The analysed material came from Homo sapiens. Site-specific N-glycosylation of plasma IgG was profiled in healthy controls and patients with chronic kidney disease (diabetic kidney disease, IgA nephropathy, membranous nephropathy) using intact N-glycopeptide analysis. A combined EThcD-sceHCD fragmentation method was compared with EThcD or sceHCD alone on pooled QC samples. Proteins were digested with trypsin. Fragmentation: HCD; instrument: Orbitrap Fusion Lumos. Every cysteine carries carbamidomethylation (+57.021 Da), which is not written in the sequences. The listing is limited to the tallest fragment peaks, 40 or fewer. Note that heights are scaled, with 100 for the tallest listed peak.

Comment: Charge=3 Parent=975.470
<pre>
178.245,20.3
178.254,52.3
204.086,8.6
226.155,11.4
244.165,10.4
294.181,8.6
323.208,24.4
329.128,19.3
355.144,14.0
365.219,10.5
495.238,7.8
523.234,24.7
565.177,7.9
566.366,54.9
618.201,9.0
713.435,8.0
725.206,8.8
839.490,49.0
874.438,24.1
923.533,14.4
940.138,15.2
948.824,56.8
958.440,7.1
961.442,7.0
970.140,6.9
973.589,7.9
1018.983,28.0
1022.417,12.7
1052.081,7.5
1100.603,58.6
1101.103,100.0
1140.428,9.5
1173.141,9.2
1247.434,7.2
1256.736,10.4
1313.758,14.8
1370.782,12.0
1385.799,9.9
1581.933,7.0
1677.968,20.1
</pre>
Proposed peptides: no confident match
Precursor neutral mass: 2923.388 Da